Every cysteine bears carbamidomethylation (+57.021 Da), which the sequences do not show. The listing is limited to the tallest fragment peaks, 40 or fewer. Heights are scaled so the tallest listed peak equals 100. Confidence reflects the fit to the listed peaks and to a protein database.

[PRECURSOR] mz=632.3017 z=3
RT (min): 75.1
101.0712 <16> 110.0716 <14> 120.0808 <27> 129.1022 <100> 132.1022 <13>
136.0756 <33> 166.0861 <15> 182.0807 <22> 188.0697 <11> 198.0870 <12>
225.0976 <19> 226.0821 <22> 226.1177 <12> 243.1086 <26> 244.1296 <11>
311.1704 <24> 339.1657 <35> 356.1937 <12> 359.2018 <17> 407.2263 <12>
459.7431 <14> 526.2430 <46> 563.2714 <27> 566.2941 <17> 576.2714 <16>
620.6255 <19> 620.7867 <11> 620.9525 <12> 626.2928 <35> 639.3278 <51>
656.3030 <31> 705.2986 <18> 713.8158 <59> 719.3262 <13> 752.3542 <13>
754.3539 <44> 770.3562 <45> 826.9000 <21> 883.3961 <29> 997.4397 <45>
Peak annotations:
| m/z | ion |
|---|---|
| 182.0807 | y1 +Y |
| 526.2430 | y4 +GRM |
| 639.3278 | y5 +L |
| 754.3539 | y6 +D |
| 883.3961 | y7 +E |
| 997.4397 | y8 +N |
| 563.2714 | y9^2+ +K |
| 620.7867 | y10^2+ +D |
| 656.3030 | y11^2+ +A |
| 713.8158 | y12^2+ +D |
| 826.9000 | y14^2+ +LL |
| 243.1086 | b2 +QN |
| 356.1937 | b3 +L |
| 705.2986 | y12-NH3^2+ |
| 225.0976 | b2-H2O |
| 226.0821 | b2-NH3 |
| 339.1657 | b3-NH3 |
| 566.2941 | b5-H2O |
| 752.3542 | b7-H2O |
| 101.0712 | a1 |
| 244.1296 | DK internal |
| 136.0756 | Imm-Y |
Ranking:
* QNLLDADKNEDLGRMY (prob. 0.99)
PTMs: none; Theoretical neutral mass: 1893.8891 Da; Error: -3.1 ppm; Neutral mass: 1893.883 Da

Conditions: Taxon: Homo sapiens. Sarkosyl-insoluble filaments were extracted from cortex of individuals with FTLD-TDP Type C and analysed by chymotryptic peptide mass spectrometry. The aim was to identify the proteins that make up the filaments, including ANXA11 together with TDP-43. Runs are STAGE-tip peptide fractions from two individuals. Conditions of this sample: material: prefrontal cortex, sarkosyl-insoluble filament extract; clinical group: FTLD-TDP type C; extract: sarkosyl-insoluble, chymotrypsin digest; fraction: 2. Proteins were subjected to digestion with chymotrypsin. Fragmentation: HCD; instrument: Q Exactive Plus.